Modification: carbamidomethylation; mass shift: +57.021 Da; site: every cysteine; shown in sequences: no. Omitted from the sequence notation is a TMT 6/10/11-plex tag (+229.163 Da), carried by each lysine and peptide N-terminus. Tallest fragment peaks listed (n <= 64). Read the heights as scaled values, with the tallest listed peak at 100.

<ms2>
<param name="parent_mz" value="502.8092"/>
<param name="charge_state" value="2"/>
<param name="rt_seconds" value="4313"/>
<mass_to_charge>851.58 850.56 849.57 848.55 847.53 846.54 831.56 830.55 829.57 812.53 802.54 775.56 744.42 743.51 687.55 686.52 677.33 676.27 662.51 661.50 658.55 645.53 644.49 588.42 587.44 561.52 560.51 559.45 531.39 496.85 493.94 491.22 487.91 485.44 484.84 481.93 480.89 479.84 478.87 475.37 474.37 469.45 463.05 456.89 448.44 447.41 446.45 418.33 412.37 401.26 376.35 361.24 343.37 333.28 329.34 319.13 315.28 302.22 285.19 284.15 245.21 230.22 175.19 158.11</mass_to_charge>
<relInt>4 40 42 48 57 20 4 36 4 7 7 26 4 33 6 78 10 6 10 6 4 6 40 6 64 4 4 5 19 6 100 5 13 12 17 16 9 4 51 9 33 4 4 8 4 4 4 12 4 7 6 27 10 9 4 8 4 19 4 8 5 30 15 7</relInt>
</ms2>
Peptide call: MLLVGSR [high, 99%]
Formula: C41[13C]4H82N11[15N]O11S
Precursor error: -1.3 ppm
Matched intensity: 53%
Cleavages seen: 6 of 6
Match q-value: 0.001
Protein match: Huntingtin-interacting protein 1 (HIP1, O00291)
Position in protein: 622-628
Taxon: Homo sapiens
Order not fixed by the main ion series: none
Ions assigned:
158.11  y(1)-NH3
175.19  y(1)
245.21  y(2)-NH3
302.22  y(3)-NH3
319.13  y(3)
333.28  a(1)
361.24  b(1)
401.26  y(4)-NH3
418.33  y(4)
446.45  a(2)
474.37  b(2)
475.37  b(2) isotope
493.94  prec-H2O++
531.39  y(5)
559.45  a(3)
587.44  b(3)
588.42  b(3) isotope
644.49  y(6)
645.53  y(6) isotope
658.55  a(4)
686.52  b(4)
687.55  b(4) isotope
743.51  b(5)
744.42  b(5) isotope
802.54  a(6)
812.53  b(6)-H2O
830.55  b(6)
831.56  b(6) isotope

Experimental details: Sample from Homo sapiens. Peptides were produced with trypsin as the protease. Fragmentation: CID; instrument: Orbitrap Fusion Lumos. Fragment masses are of low resolution, good to about 0.5 m/z.